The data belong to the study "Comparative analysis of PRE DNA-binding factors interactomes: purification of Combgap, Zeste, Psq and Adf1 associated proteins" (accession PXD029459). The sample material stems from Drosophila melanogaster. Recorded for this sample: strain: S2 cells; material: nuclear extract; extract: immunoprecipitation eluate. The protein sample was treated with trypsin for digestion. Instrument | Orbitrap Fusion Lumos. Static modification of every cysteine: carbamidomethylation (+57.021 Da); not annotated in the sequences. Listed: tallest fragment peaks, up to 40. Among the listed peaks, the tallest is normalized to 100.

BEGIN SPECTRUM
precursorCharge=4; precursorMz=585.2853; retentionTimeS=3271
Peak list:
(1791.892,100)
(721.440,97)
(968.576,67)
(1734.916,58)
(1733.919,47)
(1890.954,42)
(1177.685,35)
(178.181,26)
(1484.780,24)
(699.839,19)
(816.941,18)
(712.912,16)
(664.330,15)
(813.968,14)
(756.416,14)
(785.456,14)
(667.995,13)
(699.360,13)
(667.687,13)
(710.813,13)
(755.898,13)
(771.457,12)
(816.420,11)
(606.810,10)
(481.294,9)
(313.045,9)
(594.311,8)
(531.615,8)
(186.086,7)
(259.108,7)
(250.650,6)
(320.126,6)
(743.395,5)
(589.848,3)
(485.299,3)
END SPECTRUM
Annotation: y7 (771.457) | y14++ (816.420) | y15 (1791.892) | y16 (1890.954) | b3 (320.126)
Proposed sequence: DGFQVCM[+15.9949]DVSHFKPSELVVK, very likely
Chemical formula: C103H160N26O32S2
Calculated mass: 2337.1133 Da
Backbone bonds with an ion: 5 of 19
Protein match: Heat shock protein 23 (Hsp23, P02516)
Protein positions: 69-88
Organism: Drosophila melanogaster
Neutral mass: 2337.112 Da
Order not fixed by the main ion series: D1-F3, M7-K13, P14-K20